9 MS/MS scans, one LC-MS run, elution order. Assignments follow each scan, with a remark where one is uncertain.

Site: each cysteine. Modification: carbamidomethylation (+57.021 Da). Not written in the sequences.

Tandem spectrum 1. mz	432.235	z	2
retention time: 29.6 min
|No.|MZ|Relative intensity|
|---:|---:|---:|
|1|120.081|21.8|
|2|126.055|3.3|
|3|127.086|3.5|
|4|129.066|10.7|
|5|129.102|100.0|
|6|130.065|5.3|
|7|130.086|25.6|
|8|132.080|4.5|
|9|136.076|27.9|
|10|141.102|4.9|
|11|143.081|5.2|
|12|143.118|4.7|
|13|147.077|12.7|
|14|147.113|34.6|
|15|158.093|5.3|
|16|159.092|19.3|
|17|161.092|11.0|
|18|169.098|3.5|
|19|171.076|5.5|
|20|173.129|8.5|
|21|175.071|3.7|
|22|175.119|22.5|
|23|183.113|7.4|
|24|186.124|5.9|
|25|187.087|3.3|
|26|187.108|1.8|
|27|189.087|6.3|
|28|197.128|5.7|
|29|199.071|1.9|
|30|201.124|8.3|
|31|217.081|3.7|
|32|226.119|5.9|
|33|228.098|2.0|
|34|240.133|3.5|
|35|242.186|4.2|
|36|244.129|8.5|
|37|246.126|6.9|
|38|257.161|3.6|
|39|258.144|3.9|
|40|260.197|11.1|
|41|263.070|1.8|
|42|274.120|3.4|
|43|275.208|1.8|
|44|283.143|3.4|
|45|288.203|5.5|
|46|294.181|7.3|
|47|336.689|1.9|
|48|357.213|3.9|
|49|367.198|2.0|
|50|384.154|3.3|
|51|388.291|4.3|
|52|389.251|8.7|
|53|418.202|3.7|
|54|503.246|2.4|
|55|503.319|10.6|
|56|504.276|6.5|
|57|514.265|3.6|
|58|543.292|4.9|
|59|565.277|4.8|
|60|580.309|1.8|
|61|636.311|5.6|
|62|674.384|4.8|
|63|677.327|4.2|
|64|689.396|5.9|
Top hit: SSWDKIK
Match confidence: probable, 85%
Chemical formula: C39H62N10O12
Precursor neutral mass: 862.455 Da
Annotation: y1-H2O+ 129.102, y1-NH3+ 130.086, a2+ 147.077, y1+ 147.113, W immonium 159.092, b2+ 175.071, y2-H2O+ 242.186, y2+ 260.197, y5-NH3++ 336.689, int(DKI) 357.213, y3+ 388.291, y4+ 503.319, int(WDKI) 543.292, y5+ 689.396

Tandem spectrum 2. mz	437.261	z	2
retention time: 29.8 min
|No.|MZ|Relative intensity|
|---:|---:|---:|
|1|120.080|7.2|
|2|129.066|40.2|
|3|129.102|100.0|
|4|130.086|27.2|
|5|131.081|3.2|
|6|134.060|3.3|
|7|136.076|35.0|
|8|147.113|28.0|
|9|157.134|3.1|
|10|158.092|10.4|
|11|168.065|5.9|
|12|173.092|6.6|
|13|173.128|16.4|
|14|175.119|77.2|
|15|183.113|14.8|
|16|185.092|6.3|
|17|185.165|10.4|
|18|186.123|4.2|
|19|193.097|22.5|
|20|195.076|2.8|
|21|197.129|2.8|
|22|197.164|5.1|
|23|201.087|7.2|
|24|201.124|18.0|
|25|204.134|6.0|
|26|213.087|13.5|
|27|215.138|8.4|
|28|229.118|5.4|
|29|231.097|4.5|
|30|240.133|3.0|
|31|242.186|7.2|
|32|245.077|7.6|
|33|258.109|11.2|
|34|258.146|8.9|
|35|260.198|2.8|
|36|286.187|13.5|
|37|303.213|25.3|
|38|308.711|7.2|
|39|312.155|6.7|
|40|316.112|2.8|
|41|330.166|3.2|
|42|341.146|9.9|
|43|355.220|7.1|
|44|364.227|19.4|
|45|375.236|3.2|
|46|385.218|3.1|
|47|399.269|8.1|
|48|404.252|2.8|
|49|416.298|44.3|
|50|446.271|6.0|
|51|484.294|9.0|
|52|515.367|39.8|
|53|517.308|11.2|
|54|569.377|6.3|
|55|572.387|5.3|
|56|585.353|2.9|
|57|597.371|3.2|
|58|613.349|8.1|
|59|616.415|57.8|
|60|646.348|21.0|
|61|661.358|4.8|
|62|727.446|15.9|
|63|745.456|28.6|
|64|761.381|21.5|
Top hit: KEVAALSR
Match confidence: likely, 70%
Not ruled out: QSLEIKR (unlikely, 10%); KEGIAISR (unlikely, 5%)
Different peptides fit this precursor.
Precursor neutral mass: 872.507 Da
Annotation under the best match: y1-NH3+ 158.092, y1+ 175.119, b2-H2O+ 240.133, b2+ 258.146, y3+ 375.236, y4+ 446.271, y5+ 517.308

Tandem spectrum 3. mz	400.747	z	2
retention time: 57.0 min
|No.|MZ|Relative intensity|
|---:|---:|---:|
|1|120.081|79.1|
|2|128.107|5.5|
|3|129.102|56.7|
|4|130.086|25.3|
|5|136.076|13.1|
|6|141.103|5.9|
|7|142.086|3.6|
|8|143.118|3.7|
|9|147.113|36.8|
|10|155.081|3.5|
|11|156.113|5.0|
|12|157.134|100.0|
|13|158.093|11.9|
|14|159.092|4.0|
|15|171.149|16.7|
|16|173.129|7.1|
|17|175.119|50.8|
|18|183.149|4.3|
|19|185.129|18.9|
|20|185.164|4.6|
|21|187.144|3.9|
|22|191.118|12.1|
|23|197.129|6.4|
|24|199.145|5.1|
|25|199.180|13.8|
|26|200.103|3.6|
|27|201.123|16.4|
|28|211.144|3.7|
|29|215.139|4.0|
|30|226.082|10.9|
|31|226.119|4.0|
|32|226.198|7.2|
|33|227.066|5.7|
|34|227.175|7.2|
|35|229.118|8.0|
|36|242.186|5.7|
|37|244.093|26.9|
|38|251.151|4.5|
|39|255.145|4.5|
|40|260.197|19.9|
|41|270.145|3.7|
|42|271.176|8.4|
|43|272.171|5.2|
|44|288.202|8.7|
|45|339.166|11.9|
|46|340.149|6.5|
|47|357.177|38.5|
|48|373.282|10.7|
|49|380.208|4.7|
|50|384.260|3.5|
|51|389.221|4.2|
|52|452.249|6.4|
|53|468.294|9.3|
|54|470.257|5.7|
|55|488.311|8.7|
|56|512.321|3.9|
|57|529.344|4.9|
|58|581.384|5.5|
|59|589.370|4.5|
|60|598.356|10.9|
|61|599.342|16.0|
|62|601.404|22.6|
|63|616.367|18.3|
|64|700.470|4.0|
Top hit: ALAGDIIK
Match confidence: likely, 80%
Not ruled out: ENLALLK (unlikely, 5%)
Different peptides fit this precursor.
Precursor neutral mass: 799.479 Da
Annotation under the best match: y1-H2O+ 129.102, y1-NH3+ 130.086, y1+ 147.113, a2+ 157.134, b2+ 185.129, y2-H2O+ 242.186, int(AGD) 244.093, y2+ 260.197, int(LAGD) 357.177, y3+ 373.282, y4+ 488.311, y6-H2O+ 598.356, y6-NH3+ 599.342, y6+ 616.367

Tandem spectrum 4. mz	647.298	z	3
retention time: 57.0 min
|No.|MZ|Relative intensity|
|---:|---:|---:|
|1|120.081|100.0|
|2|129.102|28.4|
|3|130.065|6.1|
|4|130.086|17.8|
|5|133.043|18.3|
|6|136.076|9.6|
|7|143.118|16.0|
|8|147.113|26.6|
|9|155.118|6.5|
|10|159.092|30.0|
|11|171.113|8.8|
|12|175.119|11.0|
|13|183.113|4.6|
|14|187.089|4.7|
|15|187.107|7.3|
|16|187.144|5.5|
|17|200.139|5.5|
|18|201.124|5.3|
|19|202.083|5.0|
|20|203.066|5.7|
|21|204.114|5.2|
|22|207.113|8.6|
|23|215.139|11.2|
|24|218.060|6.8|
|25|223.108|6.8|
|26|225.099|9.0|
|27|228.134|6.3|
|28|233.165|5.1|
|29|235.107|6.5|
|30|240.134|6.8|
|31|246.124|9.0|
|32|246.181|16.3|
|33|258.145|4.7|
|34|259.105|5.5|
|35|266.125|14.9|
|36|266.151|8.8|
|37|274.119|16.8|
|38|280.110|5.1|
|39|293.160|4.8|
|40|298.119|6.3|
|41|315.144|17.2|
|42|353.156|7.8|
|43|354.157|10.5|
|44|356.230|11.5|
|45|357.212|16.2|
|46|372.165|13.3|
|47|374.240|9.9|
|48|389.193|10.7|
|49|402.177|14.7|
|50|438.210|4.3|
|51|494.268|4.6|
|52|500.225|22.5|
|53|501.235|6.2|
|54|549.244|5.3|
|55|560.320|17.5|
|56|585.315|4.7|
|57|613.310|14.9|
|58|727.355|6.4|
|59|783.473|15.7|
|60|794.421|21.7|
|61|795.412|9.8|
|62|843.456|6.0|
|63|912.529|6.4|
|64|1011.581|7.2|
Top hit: FSHQLNSDGCFSWQVK
Match confidence: confident, 99%
Chemical formula: C86H122N24O26S
Precursor neutral mass: 1938.872 Da
Annotation: F immonium 120.081, y1-H2O+ 129.102, y1-NH3+ 130.086, C(cam) immonium 133.043, y1+ 147.113, W immonium 159.092, int(LN-CO) 200.139, int(NS) 202.083, int(SD) 203.066, a2+ 207.113, int(GC) 218.060, int(SH) 225.099, int(LN) 228.134, b2+ 235.107, int(SW-CO) 246.124, y2+ 246.181, int(HQ) 266.125, int(SW) 274.119, int(WQ) 315.144, int(SHQ) 353.156, b3-H2O+ 354.157, y3-H2O+ 356.230, y3-NH3+ 357.212, b3+ 372.165, y3+ 374.240, int(SWQ) 402.177, b4+ 500.225, int(FSWQ) 549.244, y4+ 560.320, a5+ 585.315, b5+ 613.310, b6+ 727.355, y6+ 794.421

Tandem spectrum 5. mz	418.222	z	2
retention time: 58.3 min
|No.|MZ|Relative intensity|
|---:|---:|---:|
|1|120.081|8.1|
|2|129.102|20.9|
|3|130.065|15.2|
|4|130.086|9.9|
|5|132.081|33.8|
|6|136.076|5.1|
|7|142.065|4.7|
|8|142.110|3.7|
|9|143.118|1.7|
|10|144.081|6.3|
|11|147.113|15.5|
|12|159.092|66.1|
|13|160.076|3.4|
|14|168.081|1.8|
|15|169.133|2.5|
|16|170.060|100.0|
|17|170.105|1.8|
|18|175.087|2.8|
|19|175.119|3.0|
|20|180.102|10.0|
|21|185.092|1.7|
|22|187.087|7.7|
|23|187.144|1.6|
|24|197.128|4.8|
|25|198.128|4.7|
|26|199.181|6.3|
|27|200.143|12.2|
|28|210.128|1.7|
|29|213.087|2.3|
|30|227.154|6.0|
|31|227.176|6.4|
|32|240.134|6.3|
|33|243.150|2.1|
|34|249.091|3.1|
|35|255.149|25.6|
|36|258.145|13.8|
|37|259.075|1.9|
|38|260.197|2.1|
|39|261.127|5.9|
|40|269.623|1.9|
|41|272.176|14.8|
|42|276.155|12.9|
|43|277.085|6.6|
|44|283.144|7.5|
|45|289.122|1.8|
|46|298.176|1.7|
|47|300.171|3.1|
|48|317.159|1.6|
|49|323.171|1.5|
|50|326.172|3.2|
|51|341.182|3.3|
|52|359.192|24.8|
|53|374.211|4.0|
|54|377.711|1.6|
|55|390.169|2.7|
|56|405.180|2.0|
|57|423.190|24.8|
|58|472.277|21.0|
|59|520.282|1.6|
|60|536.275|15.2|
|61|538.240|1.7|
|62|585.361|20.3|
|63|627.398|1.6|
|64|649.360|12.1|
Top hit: NKGLM[Oxidation]EK
Match confidence: probable, 85%
Chemical formula: C34H62N10O12S
Precursor neutral mass: 834.429 Da
Annotation: y1-H2O+ 129.102, y1-NH3+ 130.086, y1+ 147.113, y2-H2O+ 258.145, y2+ 276.155, y3-CH4SO+ 359.192, y3-H2O+ 405.180, y3+ 423.190, y4-CH4SO+ 472.277, y4+ 536.275

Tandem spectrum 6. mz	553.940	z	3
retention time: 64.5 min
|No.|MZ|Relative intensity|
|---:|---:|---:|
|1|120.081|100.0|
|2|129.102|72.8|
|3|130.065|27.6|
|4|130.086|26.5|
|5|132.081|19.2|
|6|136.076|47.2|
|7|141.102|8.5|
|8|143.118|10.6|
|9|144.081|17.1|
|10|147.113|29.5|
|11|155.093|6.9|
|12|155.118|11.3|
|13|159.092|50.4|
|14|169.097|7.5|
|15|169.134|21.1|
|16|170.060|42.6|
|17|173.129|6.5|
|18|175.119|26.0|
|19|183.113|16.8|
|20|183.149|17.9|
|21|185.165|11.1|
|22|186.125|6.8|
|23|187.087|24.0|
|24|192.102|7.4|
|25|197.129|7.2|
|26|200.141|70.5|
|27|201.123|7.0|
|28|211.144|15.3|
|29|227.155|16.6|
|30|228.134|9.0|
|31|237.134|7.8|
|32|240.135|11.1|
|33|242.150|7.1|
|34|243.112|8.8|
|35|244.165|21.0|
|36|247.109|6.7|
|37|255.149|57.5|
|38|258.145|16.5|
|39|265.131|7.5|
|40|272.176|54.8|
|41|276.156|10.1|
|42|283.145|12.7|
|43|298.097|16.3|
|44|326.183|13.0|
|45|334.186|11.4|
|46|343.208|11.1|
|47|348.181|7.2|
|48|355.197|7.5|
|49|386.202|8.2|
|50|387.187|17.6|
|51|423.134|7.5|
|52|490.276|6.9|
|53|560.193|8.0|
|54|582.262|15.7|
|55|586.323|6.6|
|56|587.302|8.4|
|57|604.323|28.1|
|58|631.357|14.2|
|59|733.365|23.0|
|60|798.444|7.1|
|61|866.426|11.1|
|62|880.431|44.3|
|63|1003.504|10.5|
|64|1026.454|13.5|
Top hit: WLPVHCFDSLQEK selected as M+1
Match confidence: probable, 90%
Chemical formula: C76H111N19O21S
Precursor neutral mass: 1658.798 Da (M+1 peak)
Annotation: F immonium 120.081, y1-H2O+ 129.102, y1-NH3+ 130.086, y1+ 147.113, W immonium 159.092, y2-H2O+ 258.145, a2+ 272.176, y2+ 276.156, int(PVH) 334.186, y3-H2O+ 386.202, y3-NH3+ 387.187, int(CFD) 423.134, int(HCFD) 560.193, y9++ 582.262, y5-H2O+ 586.323, y5-NH3+ 587.302, y7+ 866.426, y8+ 1026.454

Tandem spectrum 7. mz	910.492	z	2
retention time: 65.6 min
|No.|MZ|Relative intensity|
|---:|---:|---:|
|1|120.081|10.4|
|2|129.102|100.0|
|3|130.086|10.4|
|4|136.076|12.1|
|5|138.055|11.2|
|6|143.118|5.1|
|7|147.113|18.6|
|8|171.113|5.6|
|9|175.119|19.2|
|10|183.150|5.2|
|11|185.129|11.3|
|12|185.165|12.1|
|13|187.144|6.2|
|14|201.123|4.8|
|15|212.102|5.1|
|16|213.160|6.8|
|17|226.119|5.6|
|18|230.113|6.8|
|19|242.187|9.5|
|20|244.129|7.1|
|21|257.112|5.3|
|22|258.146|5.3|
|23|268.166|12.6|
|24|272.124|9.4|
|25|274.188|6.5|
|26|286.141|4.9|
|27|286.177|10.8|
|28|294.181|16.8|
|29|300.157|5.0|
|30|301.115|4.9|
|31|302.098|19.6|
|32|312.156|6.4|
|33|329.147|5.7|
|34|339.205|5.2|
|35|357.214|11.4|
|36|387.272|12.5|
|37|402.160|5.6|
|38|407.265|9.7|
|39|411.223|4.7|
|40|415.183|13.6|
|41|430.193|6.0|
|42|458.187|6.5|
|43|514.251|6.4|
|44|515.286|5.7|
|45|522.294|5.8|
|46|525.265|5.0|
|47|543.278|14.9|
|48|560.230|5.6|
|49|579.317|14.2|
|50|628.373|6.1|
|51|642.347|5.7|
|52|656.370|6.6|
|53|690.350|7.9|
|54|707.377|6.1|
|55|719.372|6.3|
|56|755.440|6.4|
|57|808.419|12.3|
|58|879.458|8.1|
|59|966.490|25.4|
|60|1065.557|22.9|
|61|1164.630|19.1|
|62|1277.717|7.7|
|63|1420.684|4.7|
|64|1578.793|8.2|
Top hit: AVSERIVHDYKDIFK
Match confidence: probable, 95%
Chemical formula: C83H130N22O24
Precursor neutral mass: 1818.969 Da
Annotation: F immonium 120.081, y1-H2O+ 129.102, y1-NH3+ 130.086, Y immonium 136.076, a2+ 143.118, y1+ 147.113, b2+ 171.113, b3+ 258.146, y2+ 294.181, int(KDI) 357.214, y3+ 407.265, y4+ 522.294, b6+ 656.370, b7+ 755.440

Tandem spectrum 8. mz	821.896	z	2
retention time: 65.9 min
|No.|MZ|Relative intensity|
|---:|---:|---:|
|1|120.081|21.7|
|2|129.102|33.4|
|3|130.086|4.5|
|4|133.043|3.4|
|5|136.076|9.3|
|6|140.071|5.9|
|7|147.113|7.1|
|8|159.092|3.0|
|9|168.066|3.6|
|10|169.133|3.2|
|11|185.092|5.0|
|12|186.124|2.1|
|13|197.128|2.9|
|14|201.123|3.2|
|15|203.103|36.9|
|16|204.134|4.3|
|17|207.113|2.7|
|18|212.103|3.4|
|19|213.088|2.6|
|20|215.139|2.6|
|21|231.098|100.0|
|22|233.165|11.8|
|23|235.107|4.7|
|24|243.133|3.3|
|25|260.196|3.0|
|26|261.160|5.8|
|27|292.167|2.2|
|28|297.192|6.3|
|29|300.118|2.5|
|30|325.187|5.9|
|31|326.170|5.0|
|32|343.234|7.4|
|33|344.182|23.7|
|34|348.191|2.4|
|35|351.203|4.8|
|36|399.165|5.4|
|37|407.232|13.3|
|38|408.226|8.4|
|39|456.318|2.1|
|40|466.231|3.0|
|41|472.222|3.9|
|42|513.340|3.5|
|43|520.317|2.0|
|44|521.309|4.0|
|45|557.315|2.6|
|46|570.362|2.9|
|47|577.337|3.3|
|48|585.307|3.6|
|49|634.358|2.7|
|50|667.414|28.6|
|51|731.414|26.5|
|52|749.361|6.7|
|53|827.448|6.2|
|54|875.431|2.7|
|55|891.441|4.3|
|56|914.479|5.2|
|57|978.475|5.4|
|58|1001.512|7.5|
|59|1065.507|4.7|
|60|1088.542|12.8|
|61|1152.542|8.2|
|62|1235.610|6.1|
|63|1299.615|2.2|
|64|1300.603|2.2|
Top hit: TELFSSSCPGGIM[Oxidation]LK
Match confidence: confident, 99%
Chemical formula: C70H115N17O24S2
Precursor neutral mass: 1641.777 Da
Annotation: F immonium 120.081, y1-H2O+ 129.102, y1-NH3+ 130.086, C(cam) immonium 133.043, y1+ 147.113, a2+ 203.103, int(FS-CO) 207.113, int(PGG) 212.103, b2-H2O+ 213.088, int(EL-CO) 215.139, b2+ 231.098, int(LF-CO) 233.165, int(FS) 235.107, int(EL) 243.133, y2+ 260.196, int(LF) 261.160, int(PGGI) 325.187, b3-H2O+ 326.170, y3-CH4SO+ 343.234, b3+ 344.182, int(LFS) 348.191, y3+ 407.232, y4-CH4SO+ 456.318, int(PGGIM[Oxidation]) 472.222, y5-CH4SO+ 513.340, y4+ 520.317, y6-CH4SO+ 570.362, y5+ 577.337, int(PGGIM[Oxidation]L) 585.307, y6+ 634.358, y7-CH4SO+ 667.414, y7+ 731.414, y8-CH4SO+ 827.448, y8+ 891.441, y9-CH4SO+ 914.479, y9+ 978.475, y10-CH4SO+ 1001.512, y10+ 1065.507, y11-CH4SO+ 1088.542, y11+ 1152.542, y12-CH4SO+ 1235.610, y12+ 1299.615

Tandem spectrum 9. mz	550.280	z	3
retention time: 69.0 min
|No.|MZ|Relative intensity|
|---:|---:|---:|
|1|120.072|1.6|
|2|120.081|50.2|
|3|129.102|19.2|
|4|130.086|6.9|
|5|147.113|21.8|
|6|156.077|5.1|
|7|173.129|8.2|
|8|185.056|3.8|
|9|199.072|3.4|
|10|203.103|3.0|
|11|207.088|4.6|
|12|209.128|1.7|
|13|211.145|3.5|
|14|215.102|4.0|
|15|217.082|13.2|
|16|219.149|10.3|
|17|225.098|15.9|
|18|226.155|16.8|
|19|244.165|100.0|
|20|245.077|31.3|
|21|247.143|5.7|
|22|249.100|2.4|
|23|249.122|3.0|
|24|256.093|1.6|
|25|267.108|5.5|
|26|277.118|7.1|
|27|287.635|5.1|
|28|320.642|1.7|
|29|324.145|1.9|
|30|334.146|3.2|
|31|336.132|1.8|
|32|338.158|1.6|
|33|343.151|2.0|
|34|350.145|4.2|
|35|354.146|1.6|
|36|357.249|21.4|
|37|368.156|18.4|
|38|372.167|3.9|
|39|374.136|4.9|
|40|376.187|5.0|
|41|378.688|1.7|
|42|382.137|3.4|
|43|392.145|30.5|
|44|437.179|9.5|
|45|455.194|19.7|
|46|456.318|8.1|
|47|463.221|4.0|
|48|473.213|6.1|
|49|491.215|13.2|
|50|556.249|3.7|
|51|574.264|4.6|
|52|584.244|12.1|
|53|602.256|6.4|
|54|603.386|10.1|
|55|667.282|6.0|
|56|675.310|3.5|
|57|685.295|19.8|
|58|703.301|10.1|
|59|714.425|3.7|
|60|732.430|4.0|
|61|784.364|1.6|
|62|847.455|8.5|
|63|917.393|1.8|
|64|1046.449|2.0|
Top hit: TEHSFTVDEFVLPK
Match confidence: confident, 99%
Chemical formula: C76H113N17O24
Precursor neutral mass: 1647.818 Da
Annotation: F immonium 120.081, y1-H2O+ 129.102, y1-NH3+ 130.086, y1+ 147.113, a2+ 203.103, int(HS-H2O) 207.088, int(LP) 211.145, int(VD) 215.102, int(DE-CO) 217.082, int(FV-CO) 219.149, int(HS) 225.098, y2-H2O+ 226.155, y2+ 244.165, int(DE) 245.077, int(FV) 247.143, int(EH-H2O) 249.100, int(FT) 249.122, int(EH) 267.108, int(EF) 277.118, b6-H2O++ 343.151, b3-H2O+ 350.145, y3+ 357.249, b3+ 368.156, int(HSF) 372.167, int(DEF-H2O) 374.136, int(EFV) 376.187, int(DEF) 392.145, b4-H2O+ 437.179, y4+ 456.318, int(FTVD) 463.221, int(HSFT) 473.213, int(VDEF) 491.215, a5+ 574.264, b5-H2O+ 584.244, b5+ 602.256, y5+ 603.386, a6+ 675.310, b6-H2O+ 685.295, b6+ 703.301, y6-H2O+ 714.425, y6+ 732.430, b7-H2O+ 784.364, y7+ 847.455, b8+ 917.393, b9+ 1046.449

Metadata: The proteins had been digested by trypsin. Analysis was carried out on Q Exactive.